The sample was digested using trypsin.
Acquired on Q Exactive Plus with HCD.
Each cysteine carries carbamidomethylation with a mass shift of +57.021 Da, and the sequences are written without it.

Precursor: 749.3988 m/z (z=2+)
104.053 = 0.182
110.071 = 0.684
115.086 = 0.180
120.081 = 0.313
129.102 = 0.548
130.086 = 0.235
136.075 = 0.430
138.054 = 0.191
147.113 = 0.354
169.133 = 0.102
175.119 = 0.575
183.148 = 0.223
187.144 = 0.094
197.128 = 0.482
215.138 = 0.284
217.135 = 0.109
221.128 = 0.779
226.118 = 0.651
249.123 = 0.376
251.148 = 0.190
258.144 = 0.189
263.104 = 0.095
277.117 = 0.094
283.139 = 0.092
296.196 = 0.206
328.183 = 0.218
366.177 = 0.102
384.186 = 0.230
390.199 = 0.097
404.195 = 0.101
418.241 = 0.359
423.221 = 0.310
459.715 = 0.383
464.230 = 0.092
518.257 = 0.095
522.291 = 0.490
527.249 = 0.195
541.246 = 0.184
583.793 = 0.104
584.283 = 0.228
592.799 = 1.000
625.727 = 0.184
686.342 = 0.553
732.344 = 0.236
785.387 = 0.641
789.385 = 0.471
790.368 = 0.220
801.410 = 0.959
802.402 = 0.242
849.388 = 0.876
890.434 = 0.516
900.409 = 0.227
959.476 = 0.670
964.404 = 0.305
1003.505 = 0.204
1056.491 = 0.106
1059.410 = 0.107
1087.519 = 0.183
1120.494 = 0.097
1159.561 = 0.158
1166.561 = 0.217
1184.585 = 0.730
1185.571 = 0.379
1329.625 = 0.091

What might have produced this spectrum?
{"LTVPQGTPSVQQDK": "secure"}

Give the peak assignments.
y1-H2O: 129.102
y1-NH3: 130.086
y1: 147.113
a2: 187.144
b2-H2O: 197.128
b2: 215.138
internal-PQG: 283.139
b3-H2O: 296.196
internal-PQGT: 384.186
y3: 390.199
y4: 518.257
b5-NH3: 522.291
y11-H2O^2: 583.793
y11-NH3^2: 584.283
y11^2: 592.799
y6-H2O: 686.342
y7: 801.410
y9: 959.476
y11: 1184.585

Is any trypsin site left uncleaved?
It has none.